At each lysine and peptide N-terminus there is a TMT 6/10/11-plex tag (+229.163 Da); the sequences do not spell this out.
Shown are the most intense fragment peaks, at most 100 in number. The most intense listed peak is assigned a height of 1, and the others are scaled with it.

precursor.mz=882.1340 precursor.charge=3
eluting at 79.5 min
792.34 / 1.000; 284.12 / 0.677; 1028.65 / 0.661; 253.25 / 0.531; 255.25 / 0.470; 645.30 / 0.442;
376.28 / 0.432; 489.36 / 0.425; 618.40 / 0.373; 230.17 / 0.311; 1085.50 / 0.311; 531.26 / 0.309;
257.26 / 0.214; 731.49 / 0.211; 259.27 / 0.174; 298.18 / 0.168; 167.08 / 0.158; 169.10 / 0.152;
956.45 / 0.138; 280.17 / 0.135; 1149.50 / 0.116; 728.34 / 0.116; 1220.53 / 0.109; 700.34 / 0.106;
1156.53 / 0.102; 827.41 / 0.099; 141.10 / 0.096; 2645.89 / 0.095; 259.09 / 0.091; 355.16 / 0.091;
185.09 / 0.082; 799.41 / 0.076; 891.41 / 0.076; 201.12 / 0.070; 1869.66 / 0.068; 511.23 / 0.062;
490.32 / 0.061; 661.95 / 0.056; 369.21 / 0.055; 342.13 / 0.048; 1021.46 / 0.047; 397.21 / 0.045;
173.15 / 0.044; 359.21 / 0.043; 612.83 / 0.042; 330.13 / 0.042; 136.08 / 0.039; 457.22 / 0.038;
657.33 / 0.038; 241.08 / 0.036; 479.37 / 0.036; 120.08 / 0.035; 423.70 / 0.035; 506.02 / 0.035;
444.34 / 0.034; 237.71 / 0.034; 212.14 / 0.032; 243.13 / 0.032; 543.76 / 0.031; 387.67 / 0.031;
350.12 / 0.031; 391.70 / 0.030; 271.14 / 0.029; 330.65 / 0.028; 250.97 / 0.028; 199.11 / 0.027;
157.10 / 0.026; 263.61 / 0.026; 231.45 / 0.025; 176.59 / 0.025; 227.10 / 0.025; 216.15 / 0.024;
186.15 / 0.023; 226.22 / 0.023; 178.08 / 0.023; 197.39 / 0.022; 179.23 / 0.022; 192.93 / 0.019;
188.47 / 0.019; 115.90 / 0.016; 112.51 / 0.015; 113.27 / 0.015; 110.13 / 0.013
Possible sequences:
  EGDNM(ox)VEEAPADIPSLLELK (near certain)
Monoisotopic mass: 2643.3719 Da; Share of listed intensity explained: 70%; Backbone bonds with an ion: 12 of 19; Protein's organism: Pisum sativum; Precursor neutral mass: 2643.380 Da; Residues whose order the peaks leave open: G2-D3, P10-I13, P14-L16
Assigned peaks: 376.28 y1 +K, 489.36 y2 +L, 618.40 y3 +E, 731.49 y4 +L, 1028.65 y7 +PSL, 359.21 b1 +E, 531.26 b3 +GD, 645.30 b4 +N, 792.34 b5 +M(ox), 891.41 b6 +V, 1149.50 b8 +EE, 1220.53 b9 +A, 728.34 b5-CH4SO, 827.41 b6-CH4SO, 956.45 b7-CH4SO, 1085.50 b8-CH4SO, 1156.53 b9-CH4SO, 141.10 int(AP-CO), 157.10 int(PS-CO), 167.08 int(PS-H2O), 169.10 int(AP), 185.09 int(PS), 201.12 int(SL), 241.08 int(EE-H2O), 243.13 int(LE), 259.09 int(EE), 280.17 int(IPS-H2O), 284.12 int(PAD), 298.18 int(IPS), 330.13 int(EEA), 355.16 int(APAD), 397.21 int(PADI), 230.17 cleaved tag

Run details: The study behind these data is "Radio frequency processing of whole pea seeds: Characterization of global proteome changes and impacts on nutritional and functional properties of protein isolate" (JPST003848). organism=Lathyrus oleraceus subsp. oleraceus. Experimental condition: material: seed protein isolate. Cleaved with trypsin. Acquired on Q Exactive.